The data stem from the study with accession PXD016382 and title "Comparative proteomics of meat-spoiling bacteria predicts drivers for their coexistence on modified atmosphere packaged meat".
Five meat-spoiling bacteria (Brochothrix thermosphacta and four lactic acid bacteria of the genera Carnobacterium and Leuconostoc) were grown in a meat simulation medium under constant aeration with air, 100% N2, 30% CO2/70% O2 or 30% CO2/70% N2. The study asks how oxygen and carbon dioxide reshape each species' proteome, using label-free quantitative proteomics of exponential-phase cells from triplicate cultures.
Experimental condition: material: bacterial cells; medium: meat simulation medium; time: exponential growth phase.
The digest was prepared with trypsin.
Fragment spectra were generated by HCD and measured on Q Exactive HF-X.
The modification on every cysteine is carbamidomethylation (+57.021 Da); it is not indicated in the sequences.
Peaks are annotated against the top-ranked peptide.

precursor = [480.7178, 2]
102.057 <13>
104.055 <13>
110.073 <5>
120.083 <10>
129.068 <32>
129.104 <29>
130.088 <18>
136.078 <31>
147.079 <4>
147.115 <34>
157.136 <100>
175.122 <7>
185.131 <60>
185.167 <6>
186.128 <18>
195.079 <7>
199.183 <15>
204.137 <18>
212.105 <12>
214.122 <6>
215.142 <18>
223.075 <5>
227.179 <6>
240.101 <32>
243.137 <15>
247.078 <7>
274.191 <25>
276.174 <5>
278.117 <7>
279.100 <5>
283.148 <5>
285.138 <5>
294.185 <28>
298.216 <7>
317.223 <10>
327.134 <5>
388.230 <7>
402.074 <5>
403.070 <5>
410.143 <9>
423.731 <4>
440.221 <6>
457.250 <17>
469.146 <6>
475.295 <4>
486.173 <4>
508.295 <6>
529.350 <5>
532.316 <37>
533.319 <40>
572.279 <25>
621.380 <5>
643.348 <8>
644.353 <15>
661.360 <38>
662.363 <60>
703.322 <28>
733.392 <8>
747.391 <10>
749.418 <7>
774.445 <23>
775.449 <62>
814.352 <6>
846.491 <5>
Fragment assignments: 147.115 y1 | 294.185 y2 | 457.250 y3 | 572.279 y4 | 703.322 y5 | 129.104 y1-H2O | 130.088 y1-NH3 | 276.174 y2-H2O | 440.221 y3-NH3 | 814.352 y6-NH3 | 240.101 b2-H2O | 486.173 b4-H2O | 102.057 a1 | 410.143 int(MDY) | 104.055 immonium M | 120.083 immonium F | 136.078 immonium Y
Proposed sequence: EQMDYFK
Reliability: 0.99
Also possible: -
Elemental formula: C43H61N9O14S
Monoisotopic mass: 959.4059 Da
Explained intensity: 28%
Bond coverage: 5 of 6
From protein: Diaminopimelate epimerase (dapF, A0AAW9K2Y6)
Protein positions: 98-104
Observed mass: 959.421 Da
Residues the ladder does not order: E1-Q2
Apparently also in the isolation window: ALIEGGTLGK, charge 2, m/z 479.79; its peaks: 185.131 b2 | 204.137 y2 | 298.216 b3 | 317.223 y3 | 475.295 y5 | 532.316 y6 | 661.360 y7 | 774.445 y8